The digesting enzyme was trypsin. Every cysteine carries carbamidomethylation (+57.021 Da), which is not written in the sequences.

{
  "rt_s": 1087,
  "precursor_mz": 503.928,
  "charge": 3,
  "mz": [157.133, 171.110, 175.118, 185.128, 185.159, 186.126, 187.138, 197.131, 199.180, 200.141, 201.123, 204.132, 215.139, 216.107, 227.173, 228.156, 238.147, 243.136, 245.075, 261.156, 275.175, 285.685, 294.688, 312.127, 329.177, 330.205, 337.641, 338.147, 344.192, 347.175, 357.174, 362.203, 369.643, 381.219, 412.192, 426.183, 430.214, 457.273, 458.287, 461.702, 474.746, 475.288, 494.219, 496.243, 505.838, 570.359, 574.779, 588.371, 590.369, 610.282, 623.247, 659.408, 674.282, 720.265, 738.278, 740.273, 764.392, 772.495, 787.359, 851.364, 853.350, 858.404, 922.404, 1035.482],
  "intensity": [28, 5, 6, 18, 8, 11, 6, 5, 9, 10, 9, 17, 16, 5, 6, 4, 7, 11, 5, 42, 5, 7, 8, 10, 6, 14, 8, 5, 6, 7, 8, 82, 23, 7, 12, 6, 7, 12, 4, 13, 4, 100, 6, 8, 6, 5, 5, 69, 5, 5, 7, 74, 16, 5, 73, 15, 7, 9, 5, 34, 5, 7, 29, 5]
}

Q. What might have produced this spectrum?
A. KAM(+15.99)M(+15.99)EDIAILTGGK
Confidence in the match: confident, 99%
Also possible: nothing close

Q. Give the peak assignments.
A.
  157.133 internal-IA-CO
  185.128 internal-IA
  200.141 b2
  204.132 y2
  215.139 internal-LT
  238.147 y5++
  245.075 internal-ED
  261.156 y3
  285.685 y6-H2O++
  294.688 y6++
  312.127 b5++
  330.205 y7++
  344.192 y4-H2O
  347.175 b3
  362.203 y4
  369.643 b6++
  426.183 b7++
  430.214 b4-CH4SO
  457.273 y5-H2O
  461.702 b8++
  475.288 y5
  570.359 y6-H2O
  574.779 b10++
  588.371 y6
  623.247 b5
  659.408 y7
  674.282 b6-CH4SO
  720.265 b6-H2O
  738.278 b6
  772.495 y8
  787.359 b7-CH4SO
  851.364 b7
  858.404 b8-CH4SO
  922.404 b8
  1035.482 b9

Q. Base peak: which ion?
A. It is y5 at m/z 475.288: the last 5 residues (LTGGK), charge 1+.